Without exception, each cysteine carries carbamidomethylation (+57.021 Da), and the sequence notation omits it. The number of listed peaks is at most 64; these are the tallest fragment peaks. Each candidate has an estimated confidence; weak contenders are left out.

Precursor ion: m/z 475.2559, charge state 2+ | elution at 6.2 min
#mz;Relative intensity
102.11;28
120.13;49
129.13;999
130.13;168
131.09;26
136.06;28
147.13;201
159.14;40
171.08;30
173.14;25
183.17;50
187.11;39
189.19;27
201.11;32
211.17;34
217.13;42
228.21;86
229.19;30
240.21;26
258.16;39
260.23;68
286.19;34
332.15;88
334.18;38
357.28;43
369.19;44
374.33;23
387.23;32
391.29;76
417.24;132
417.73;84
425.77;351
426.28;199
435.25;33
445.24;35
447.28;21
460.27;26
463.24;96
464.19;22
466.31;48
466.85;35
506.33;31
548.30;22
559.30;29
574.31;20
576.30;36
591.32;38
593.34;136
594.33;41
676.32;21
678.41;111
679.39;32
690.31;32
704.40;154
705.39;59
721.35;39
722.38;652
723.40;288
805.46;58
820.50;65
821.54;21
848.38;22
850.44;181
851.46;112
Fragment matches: 147.13 = y1, 260.23 = y2, 391.29 = y3, 506.33 = y4, 593.34 = y5, 722.38 = y6, 850.44 = y7, 425.77 = y7 2+, 228.21 = b2, 357.28 = b3, 559.30 = b5, 690.31 = b6, 129.13 = y1-H2O, 374.33 = y3-NH3, 576.30 = y5-NH3, 704.40 = y6-H2O, 211.17 = b2-NH3, 426.28 = b4-H2O, 594.33 = y5 isotope, 723.40 = y6 isotope, 851.46 = y7 isotope
Best candidate: VKESDMIK
Confidence: 99%
PTMs: none; Theoretical neutral mass: 948.4950 Da; Mass error: +2.3 ppm; Cleavages seen: 7 of 7; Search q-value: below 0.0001; Source protein: Thermosome (Nmar_1577, A9A5Z5); Protein positions: 319-326; Taxon: Nitrosopumilus maritimus; Order not shown by the fragments: none

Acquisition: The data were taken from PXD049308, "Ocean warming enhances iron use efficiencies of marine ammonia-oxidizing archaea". Species sampled: Nitrosopumilus maritimus SCM1. The protease used was trypsin. Mass spectrometer used: Orbitrap Fusion. Expect fragment mass errors of up to 0.5 m/z.